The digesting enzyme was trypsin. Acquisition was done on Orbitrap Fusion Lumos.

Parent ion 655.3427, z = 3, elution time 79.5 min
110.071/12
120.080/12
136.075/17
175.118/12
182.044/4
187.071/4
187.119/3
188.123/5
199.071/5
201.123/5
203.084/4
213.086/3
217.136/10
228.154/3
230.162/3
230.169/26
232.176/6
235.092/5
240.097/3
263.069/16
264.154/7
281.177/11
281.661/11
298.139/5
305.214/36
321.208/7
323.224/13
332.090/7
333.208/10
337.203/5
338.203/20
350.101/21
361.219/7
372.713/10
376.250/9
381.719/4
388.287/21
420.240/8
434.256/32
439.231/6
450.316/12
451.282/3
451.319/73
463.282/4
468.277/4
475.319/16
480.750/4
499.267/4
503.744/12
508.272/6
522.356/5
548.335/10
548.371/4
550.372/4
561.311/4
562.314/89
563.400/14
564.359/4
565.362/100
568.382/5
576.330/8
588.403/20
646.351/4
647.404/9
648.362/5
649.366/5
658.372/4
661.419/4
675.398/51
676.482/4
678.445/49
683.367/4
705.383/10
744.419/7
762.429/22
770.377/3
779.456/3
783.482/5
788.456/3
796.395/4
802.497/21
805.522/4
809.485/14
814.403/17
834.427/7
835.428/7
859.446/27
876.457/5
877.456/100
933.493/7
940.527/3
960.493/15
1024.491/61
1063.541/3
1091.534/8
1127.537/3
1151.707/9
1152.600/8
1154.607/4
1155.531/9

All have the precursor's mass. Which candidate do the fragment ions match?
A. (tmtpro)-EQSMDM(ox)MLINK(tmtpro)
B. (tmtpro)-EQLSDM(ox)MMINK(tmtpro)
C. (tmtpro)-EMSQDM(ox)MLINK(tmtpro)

B
Series b and y, matched ions: 5 for A, 12 for B and 4 for C.

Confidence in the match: 0.99
Marked peaks: 877.456 -> b5, 565.362 -> y2, 562.314 -> b2, 451.319 -> y1, 1024.491 -> b6, 675.398 -> b3, 678.445 -> y3, 305.214 -> whole tag, 434.256 -> b1, 859.446 -> b5-H2O, 762.429 -> b4, 350.101 -> internal-SDM(ox), 263.069 -> internal-DM(ox), 960.493 -> b6-CH4SO, 809.485 -> y4, 548.335 -> y2-NH3, 1155.531 -> b7, 647.404 -> a3, 1091.534 -> b7-CH4SO, 744.419 -> b4-H2O, 332.090 -> internal-SDM(ox)-H2O, 201.123 -> internal-LS, 661.419 -> y3-NH3, 658.372 -> b3-NH3, 940.527 -> y5, 1127.537 -> a7